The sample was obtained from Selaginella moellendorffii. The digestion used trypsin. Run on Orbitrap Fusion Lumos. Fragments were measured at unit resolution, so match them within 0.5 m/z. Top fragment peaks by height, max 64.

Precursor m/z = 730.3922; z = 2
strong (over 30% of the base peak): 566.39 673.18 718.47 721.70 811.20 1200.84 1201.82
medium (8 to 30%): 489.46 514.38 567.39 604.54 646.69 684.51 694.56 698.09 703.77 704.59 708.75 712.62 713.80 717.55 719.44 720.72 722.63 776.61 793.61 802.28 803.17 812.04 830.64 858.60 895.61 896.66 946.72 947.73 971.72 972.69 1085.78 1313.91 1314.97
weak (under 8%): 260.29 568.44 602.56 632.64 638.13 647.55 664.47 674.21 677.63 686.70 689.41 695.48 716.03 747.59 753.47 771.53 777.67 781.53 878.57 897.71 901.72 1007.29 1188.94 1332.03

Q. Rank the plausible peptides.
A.
* DRLEGISSLGGDLK - 0.99

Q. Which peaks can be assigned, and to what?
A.
260.29 → y2
489.46 → y5
514.38 → b4
602.56 → y6
673.18 → y13^2+
684.51 → b6
689.41 → y7
721.70 → prec-H2O^2+
753.47 → b7-H2O
771.53 → b7
776.61 → y8
777.67 → y8 iso1
830.64 → a8
858.60 → b8
946.72 → y10
947.73 → y10 iso1
971.72 → b9
972.69 → b9 iso1
1085.78 → b11
1188.94 → y12
1200.84 → b12
1201.82 → b12 iso1
1313.91 → b13
1314.97 → b13 iso1